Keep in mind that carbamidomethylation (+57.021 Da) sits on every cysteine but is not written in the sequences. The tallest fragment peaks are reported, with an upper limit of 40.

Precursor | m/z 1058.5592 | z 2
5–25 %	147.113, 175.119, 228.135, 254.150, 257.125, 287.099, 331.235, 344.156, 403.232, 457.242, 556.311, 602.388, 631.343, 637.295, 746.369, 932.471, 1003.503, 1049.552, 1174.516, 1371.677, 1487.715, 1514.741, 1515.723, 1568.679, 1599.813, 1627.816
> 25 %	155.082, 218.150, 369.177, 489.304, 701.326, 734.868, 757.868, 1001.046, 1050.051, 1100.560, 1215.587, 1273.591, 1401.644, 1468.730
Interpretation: DNGIGMSRDEVVQLIGTIAK (0.99)
Modified residues: none
Chemical formula: C89H154N26O31S
Precursor error: +2.1 ppm
Bond coverage: 10 of 19
Precursor neutral mass: 2115.104 Da
Order taken from the database: N2-G3, I4-V11, G16-T17
Fragment ions: 147.113 -> y1 | 218.150 -> y2 | 331.235 -> y3 | 489.304 -> y5 | 602.388 -> y6 | 1001.046 -> y19^2 | 287.099 -> b3 | 1174.516 -> b11 | 1273.591 -> b12 | 637.295 -> b12^2 | 1401.644 -> b13 | 701.326 -> b13^2 | 1514.741 -> b14 | 757.868 -> b14^2 | 1627.816 -> b15 | 1599.813 -> a15 | 1049.552 -> p-18^2 | 1050.051 -> p-17^2 | 228.135 -> internal VQ

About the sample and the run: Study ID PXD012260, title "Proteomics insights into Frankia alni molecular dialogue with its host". Organism: Frankia alni ACN14a. Recorded for this sample: strain: ACN14a. Digestion of the proteins employed trypsin. Instrument: Q Exactive.